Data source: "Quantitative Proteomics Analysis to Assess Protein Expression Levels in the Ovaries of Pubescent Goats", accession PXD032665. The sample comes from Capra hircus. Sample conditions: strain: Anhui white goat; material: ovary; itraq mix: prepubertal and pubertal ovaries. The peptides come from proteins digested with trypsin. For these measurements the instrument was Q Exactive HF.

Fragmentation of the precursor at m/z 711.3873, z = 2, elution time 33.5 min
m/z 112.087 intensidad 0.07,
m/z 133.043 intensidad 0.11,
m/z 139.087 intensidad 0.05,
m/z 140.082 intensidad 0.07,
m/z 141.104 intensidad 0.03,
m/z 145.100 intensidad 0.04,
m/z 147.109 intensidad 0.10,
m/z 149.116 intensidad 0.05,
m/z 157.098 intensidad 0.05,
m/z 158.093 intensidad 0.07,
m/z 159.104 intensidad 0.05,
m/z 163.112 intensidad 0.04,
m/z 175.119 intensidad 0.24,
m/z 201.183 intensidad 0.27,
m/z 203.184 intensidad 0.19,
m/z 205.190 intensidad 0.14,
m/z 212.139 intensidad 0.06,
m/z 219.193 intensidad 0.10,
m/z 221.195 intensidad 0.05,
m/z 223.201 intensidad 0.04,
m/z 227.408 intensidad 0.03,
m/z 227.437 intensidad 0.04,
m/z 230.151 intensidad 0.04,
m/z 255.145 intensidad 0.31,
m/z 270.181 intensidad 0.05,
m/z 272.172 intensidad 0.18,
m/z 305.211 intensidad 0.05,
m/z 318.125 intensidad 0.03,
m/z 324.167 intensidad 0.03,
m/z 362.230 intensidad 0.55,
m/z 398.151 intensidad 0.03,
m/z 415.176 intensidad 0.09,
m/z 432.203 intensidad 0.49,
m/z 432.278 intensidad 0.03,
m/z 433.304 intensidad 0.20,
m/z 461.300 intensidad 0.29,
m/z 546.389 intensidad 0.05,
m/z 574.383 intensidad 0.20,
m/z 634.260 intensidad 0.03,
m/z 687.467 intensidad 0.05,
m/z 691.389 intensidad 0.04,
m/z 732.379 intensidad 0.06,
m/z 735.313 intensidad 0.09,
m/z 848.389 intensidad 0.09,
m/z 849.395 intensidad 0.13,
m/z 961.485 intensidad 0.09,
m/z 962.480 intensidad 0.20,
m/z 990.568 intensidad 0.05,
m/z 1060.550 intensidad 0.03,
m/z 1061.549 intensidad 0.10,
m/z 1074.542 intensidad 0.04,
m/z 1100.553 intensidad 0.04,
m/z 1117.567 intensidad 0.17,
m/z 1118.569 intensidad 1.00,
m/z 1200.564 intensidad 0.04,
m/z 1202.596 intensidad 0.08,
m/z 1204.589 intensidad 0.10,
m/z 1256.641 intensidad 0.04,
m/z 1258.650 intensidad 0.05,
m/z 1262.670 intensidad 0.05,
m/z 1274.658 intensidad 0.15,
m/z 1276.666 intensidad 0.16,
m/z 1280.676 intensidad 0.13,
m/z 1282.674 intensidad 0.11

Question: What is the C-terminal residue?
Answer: Arginine, R.

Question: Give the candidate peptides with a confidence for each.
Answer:
- [iTRAQ8plex]-GVILTSDC[Carbamidomethyl]PR | very high

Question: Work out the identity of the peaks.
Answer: 362.230 b1; 432.203 y3; 255.145 y2-NH3; 461.300 b2; 175.119 y1; 574.383 b3; 433.304 a2; 272.172 y2; 133.043 immonium C(cam); 415.176 y3-NH3; 848.389 y7; 961.485 y8; 735.313 y6; 158.093 y1-NH3; 112.087 immonium R-NH3; 305.211 cleaved tag; 687.467 b4; 990.568 b7; 546.389 a3; 634.260 y5; 1060.550 y9

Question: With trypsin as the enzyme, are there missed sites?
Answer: No site was missed.

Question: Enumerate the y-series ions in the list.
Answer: y1, y2, y3, y5, y6, y7, y8 and y9.

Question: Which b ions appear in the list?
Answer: b1, b2, b3, b4 and b7.